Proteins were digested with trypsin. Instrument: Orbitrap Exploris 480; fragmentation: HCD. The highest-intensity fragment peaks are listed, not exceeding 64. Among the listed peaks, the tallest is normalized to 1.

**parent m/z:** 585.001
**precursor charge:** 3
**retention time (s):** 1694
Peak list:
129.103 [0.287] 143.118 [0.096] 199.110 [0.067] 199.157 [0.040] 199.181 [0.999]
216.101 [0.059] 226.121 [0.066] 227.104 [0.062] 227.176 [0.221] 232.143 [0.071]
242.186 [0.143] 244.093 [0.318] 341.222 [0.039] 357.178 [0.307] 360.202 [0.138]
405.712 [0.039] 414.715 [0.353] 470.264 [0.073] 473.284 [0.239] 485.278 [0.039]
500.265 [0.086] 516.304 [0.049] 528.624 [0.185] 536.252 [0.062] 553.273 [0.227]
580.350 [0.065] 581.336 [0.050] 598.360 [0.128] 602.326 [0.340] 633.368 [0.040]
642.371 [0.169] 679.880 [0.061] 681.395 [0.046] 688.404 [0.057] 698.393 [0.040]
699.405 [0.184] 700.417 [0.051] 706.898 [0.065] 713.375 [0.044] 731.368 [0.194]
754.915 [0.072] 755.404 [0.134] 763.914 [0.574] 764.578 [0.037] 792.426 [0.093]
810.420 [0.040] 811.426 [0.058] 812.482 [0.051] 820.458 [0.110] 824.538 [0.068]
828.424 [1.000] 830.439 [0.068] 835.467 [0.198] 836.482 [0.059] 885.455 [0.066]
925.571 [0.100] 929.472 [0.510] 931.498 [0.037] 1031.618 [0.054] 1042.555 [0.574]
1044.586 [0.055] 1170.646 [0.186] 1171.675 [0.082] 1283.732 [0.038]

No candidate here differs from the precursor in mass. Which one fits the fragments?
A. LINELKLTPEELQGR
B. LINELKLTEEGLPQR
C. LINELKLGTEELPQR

LINELKLTPEELQGR, candidate A. A count of matched b and y ions gives 19 for A, 15 for B and 12 for C.

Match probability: 99%
Peak labels: 828.42 (y(7)) | 199.18 (a(2)) | 763.91 (y(13)^2) | 1042.56 (y(9)) | 929.47 (y(8)) | 414.72 (y(7)^2) | 602.33 (y(5)) | 244.09 (NE internal) | 357.18 (y(6)-H2O^2) | 473.28 (y(4)) | 227.18 (b(2)) | 731.37 (y(6)) | 1170.65 (y(10)) | 642.37 (y(11)^2) | 242.19 (LK internal) | 360.20 (y(3)) | 755.40 (y(13)-NH3^2) | 820.46 (y(14)^2) | 925.57 (b(8)) | 470.26 (b(4)) | 754.92 (y(13)-H2O^2) | 232.14 (y(2)) | 199.11 (TP internal) | 706.90 (y(12)^2) | 227.10 (PE internal) | 216.10 (NE-CO internal) | 688.40 (b(12)-H2O^2) | 633.37 (y(11)-H2O^2) | 810.42 (y(7)-H2O) | 341.22 (b(3)) | 405.71 (y(7)-H2O^2) | 1283.73 (y(11))